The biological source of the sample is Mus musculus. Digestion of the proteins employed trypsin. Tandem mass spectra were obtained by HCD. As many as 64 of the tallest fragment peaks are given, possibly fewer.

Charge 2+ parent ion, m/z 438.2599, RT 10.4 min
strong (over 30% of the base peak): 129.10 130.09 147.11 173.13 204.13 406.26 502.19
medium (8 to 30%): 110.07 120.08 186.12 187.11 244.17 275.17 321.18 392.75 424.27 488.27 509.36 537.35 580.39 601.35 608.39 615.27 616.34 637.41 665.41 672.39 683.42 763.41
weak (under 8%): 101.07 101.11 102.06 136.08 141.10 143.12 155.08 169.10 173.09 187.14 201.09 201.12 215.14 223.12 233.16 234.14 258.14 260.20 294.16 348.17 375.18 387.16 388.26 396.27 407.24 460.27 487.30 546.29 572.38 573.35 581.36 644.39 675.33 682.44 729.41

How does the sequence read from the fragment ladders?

The precursor, m/z 438.2599 with charge state 2+, has neutral mass 874.505 Da.

y ions in order from the C-terminus, measured from water plus a proton (19.018):
y1 147.11: +128.09 = K
y2 204.13: +57.02 = G
y3 275.17: +71.04 = A
y4 388.26: +113.09 = L/I
y6 572.38: +184.12 = a gap, perhaps A + L/I
Last y -> MH+ (whole peptide): 303.13 = a gap, perhaps M(+15.99) + R

Reading from the N-terminal end, the b series starts at a proton (1.007):
b(n) 375.18: +374.17 = an unresolved gap
b(n) 488.27: +113.09 = L/I
b(n) 601.35: +113.08 = L/I
b(n) 672.39: +71.04 = A
b(n) 729.41: +57.02 = G
Remaining mass between the last b ion and MH+ - H2O: 128.09 = K

From b 375.18, y 572.38 and the neutral mass: 71.04 = A

These steps get as far as [gap 303.13]ALLAGK, leaving the gaps open. L stands for leucine or isoleucine, which have the same mass.

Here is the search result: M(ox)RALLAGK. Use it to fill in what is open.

M(ox)R accounts for the 303.13 gap (calc. 303.137).
The peptide's calculated mass is 874.506 Da.

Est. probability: 0.99
Fragment annotation: K immonium at 101.11, y(1)-H2O at 129.10, y(1)-NH3 at 130.09, y(1) at 147.11, y(2)-H2O at 186.12, y(2)-NH3 at 187.11, y(2) at 204.13, y(3)-NH3 at 258.14, y(3) at 275.17, b(3) at 375.18, y(4) at 388.26, precursor-CH4SO++ at 406.26, b(4)-CH4SO at 424.27, a(4) at 460.27, b(4) at 488.27, b(5)-CH4SO at 537.35, y(6) at 572.38, a(5) at 573.35, b(5) at 601.35, b(6)-CH4SO at 608.39, a(6) at 644.39, b(7)-CH4SO at 665.41, b(6) at 672.39, b(7) at 729.41